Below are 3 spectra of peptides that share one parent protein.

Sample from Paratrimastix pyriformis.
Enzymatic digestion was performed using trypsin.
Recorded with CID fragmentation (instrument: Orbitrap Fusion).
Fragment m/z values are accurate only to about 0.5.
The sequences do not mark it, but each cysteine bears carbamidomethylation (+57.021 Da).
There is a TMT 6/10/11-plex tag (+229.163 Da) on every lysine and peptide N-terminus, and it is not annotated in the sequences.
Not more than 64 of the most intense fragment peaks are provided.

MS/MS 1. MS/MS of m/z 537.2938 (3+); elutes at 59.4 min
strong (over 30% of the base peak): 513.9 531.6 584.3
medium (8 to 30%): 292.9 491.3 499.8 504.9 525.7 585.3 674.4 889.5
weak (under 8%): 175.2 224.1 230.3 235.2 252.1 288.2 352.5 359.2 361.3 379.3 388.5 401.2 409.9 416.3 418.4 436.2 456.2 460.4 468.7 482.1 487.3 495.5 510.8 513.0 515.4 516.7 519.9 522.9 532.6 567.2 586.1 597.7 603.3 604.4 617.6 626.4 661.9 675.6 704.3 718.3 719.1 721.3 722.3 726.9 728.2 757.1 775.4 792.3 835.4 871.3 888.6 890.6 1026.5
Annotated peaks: 175.2 = y1, 292.9 = y5^2+, 359.2 = b1, 361.3 = y6^2+, 416.3 = y3, 418.4 = y7^2+, 468.7 = y8^2+, 487.3 = y4, 513.9 = b7^2+, 531.6 = parent-H2O^3+, 584.3 = y5, 603.3 = b3, 604.4 = b3 isotope, 626.4 = y11^2+, 661.9 = b10^2+, 674.4 = b4, 718.3 = b11^2+, 721.3 = y6, 722.3 = y6 isotope, 775.4 = b5, 889.5 = b6, 890.6 = b6 isotope, 1026.5 = b7
Interpretation: EPFATNHPAQLR
Confidence: 0.99

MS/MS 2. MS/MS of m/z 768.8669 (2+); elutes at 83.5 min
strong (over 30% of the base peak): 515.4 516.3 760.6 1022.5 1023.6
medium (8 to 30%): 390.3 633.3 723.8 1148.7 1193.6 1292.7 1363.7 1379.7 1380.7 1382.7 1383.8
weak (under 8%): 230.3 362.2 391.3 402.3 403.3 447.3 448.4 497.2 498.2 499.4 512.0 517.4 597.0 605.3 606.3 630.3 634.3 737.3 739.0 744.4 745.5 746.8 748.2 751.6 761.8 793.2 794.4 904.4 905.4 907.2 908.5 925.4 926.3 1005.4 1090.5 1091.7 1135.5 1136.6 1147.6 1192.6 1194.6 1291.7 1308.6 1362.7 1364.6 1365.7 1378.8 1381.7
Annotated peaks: 362.2 = a1, 390.3 = b1, 391.3 = b1 isotope, 402.3 = y4, 447.3 = b2, 448.4 = b2 isotope, 515.4 = y5, 605.3 = a3, 633.3 = b3, 634.3 = b3 isotope, 744.4 = y7, 793.2 = b4, 904.4 = y8, 1005.4 = b6-NH3, 1022.5 = b6, 1090.5 = y9, 1135.5 = b7, 1147.6 = y10, 1192.6 = b8, 1291.7 = b9, 1362.7 = b10
Interpretation: CGWCNDLGVAR
Confidence: 0.99

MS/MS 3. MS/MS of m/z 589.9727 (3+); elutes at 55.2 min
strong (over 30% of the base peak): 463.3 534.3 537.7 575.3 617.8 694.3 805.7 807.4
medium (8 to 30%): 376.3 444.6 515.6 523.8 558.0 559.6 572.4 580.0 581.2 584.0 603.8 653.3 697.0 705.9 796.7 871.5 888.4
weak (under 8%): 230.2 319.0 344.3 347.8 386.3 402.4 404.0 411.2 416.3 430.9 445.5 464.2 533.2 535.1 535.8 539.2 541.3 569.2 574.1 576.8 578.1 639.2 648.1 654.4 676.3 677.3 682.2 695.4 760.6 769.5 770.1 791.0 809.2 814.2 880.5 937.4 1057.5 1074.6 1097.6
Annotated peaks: 376.3 = y1, 386.3 = b1, 416.3 = b5^2+, 444.6 = b6^2+, 463.3 = y2, 464.2 = y2 isotope, 534.3 = y3, 535.1 = y3 isotope, 537.7 = b7^2+, 584.0 = parent-H2O^3+, 617.8 = b8^2+, 653.3 = b9^2+ or b4-H2O, 676.3 = y4-H2O, 677.3 = y4-NH3, 694.3 = y4, 695.4 = y4 isotope, 697.0 = b10^2+, 880.5 = y5, 888.4 = b6, 937.4 = y6, 1057.5 = b7-NH3, 1074.6 = b7
Interpretation: RSPTCGWCASK
Confidence: 0.99

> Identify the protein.
CRE-TAG-53 protein (PAPYR_2922, A0ABQ8UND7).

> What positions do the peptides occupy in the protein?
EPFATNHPAQLR (295-306), RSPTCGWCASK (354-364), CGWCNDLGVAR (570-580).

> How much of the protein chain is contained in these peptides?
Coverage 5% (34/665 residues).